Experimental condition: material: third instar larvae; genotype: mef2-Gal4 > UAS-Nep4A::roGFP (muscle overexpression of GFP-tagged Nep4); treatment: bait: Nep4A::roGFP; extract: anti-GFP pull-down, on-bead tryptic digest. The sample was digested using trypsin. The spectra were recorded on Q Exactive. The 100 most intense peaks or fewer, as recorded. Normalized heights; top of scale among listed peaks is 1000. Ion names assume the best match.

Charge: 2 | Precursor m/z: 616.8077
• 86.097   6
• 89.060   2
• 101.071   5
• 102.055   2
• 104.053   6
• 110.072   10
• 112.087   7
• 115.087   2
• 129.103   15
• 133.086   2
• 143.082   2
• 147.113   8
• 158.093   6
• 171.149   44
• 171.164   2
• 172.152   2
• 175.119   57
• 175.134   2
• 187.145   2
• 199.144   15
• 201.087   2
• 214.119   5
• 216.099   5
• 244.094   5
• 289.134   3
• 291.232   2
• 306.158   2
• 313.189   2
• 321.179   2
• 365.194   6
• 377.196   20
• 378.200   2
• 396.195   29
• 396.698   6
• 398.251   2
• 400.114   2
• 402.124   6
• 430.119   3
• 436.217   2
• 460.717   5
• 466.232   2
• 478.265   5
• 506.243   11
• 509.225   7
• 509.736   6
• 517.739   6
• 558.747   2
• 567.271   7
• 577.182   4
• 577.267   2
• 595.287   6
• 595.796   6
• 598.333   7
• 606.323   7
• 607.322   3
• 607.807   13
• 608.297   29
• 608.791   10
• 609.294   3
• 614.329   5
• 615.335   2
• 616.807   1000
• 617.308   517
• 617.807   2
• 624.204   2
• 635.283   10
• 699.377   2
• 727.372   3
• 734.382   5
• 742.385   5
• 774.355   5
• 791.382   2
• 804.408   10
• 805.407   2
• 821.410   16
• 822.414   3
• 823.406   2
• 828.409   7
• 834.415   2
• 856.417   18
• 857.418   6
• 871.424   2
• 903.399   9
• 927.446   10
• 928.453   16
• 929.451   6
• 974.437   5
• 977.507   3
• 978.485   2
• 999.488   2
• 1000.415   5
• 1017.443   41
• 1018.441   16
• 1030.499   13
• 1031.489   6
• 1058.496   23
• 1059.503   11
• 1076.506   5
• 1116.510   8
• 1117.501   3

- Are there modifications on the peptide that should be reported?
  No modifications to list.

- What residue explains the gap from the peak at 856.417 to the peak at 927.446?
  The spacing comes out at 71.029. That corresponds to alanine (A), residue mass 71.037.

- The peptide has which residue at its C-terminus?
  Arginine, i.e. R.

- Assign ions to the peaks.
  y(1) +R = 175.119, y(2) +M = 306.158, y(3) +A = 377.196, y(4) +E = 506.243, y(5) +E = 635.283, y(6) +R = 791.382, y(6) 2+ = 396.195, y(7) 2+ +E = 460.717, y(8) 2+ +N = 517.739, y(9) 2+ +V = 567.271, b(2) +VV = 199.144, b(3) +N = 313.189, b(5) +ER = 598.333, b(6) +E = 727.372, b(7) +E = 856.417, b(8) +A = 927.446, b(9) +M = 1058.496, y(1)-NH3 = 158.093, y(2)-NH3 = 289.134, y(6)-NH3 = 774.355, y(7)-NH3 = 903.399, y(8)-NH3 = 1017.443, y(8)-NH3 2+ = 509.225, y(9)-NH3 = 1116.510, a(2) = 171.149, a(6) = 699.377, a(9) = 1030.499, p-H2O 2+ = 607.807, p-NH3 2+ = 608.297, p 2+ = 616.807, internal EA = 201.087, internal VN = 214.119, internal NE-CO = 216.099, internal NE = 244.094, immonium E = 102.055, immonium M = 104.053, immonium R-NH3 = 112.087, a(2) iso1 = 172.152, y(3) iso1 = 378.200, y(6) 2+ iso1 = 396.698, p 2+ iso1 = 617.308, p 2+ iso2 = 617.807, b(7) iso1 = 857.418, y(8)-NH3 iso1 = 1018.441, b(9) iso1 = 1059.503

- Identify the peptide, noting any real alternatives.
  VVNEREEAMR, very strong

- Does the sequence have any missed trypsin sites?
  1 in total, after R5.